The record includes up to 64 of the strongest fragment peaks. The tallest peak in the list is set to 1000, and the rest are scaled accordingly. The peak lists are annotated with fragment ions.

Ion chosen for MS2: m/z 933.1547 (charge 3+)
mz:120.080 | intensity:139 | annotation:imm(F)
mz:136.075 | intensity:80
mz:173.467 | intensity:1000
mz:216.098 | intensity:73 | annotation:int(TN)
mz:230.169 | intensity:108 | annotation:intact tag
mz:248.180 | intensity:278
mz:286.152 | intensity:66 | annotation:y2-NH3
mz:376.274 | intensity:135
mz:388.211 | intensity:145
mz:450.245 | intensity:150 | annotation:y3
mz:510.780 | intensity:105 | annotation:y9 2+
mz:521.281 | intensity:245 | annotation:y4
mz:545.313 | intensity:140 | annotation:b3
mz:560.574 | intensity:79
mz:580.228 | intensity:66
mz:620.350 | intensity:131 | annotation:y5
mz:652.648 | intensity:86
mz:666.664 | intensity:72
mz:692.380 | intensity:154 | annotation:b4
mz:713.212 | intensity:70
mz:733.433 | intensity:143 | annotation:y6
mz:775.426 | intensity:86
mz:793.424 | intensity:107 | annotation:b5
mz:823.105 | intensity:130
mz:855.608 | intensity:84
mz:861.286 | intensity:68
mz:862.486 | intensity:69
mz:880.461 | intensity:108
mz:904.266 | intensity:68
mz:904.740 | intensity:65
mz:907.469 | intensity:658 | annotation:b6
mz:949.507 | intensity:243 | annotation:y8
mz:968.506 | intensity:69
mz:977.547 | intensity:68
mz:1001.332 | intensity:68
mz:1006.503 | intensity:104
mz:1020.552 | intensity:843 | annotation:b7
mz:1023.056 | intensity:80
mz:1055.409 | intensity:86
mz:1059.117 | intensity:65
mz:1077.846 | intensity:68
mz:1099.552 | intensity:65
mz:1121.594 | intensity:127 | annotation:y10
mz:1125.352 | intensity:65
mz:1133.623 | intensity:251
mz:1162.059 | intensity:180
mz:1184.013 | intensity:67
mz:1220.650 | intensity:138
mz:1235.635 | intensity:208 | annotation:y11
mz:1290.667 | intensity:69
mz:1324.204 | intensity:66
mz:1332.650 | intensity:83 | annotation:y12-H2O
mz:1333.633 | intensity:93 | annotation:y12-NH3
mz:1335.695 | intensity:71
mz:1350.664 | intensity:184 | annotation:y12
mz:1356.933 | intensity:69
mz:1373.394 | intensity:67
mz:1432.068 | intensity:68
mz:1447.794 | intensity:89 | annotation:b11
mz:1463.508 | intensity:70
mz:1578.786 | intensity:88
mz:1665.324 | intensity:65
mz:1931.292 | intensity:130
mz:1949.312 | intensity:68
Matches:
- [TMT6plex]-TVDFTNLISNLDNTASEIVAFQR - 99%
Modifications: a TMT 6/10/11-plex tag on the N-terminus
Elemental formula: C120[13C]4H198N31[15N]O41
Calculated monoisotopic mass: 2796.4497 Da
Bonds covered: 14 of 22
Protein: Protein CASP (CTHT_0067910, G0SGX5)
Residues: 30-52
Residues whose order the peaks leave open: T1-D3, I8-L11, S16-E17, F21-R23

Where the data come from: Material from Thermochaetoides thermophila was analysed. The protease used was trypsin. The instrument was Q Exactive Plus, and the fragmentation method was HCD.